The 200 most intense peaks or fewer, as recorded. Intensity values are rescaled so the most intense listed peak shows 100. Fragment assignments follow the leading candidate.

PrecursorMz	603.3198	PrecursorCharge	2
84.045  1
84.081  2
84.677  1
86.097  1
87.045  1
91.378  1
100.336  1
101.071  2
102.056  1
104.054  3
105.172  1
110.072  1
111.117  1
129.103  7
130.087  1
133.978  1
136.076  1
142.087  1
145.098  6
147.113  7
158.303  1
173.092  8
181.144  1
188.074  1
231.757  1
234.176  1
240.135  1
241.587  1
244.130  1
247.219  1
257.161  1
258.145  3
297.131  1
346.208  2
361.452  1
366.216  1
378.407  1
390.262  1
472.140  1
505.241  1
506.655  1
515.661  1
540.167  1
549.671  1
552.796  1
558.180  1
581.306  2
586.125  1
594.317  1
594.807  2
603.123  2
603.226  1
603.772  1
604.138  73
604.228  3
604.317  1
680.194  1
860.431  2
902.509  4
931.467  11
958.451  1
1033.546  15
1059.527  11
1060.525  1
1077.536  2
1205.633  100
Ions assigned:
- p, 1205.63
- y9, 1033.55
- b10, 1059.53
- b9, 931.47
- b2, 173.09
- y1-H2O, 129.10
- y1, 147.11
- a2, 145.10
- y8, 902.51
- y2-NH3, 258.15
- imm(M), 104.05
- imm(Q), 101.07
- b8, 860.43
- y3, 346.21
- p-NH3^2, 594.81
- imm(K-NH3), 84.08
- y1-NH3, 130.09
- imm(E-H2O), 84.05
- y2-H2O, 257.16
- imm(L/I), 86.10
- p-H2O^2, 594.32
- y10^2, 552.80
- imm(E), 102.06
- b10 M+1, 1060.53
ID: TAMSERALAQK
Conf.: 0.99
Molecular formula: C49H88N16O17S | Matched intensity: 62% | Backbone bonds with an ion: 6 of 10 | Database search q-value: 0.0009 | Protein match: Protein SON (SON, P18583) | Observed mass: 1204.625 Da | Order not fixed by the main ion series: S4-L8

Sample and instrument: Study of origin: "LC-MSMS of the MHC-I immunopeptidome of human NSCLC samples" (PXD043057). The sample was obtained from Homo sapiens. Which protease was used? None; the peptides were measured undigested. Mass spectrometer: orbitrap.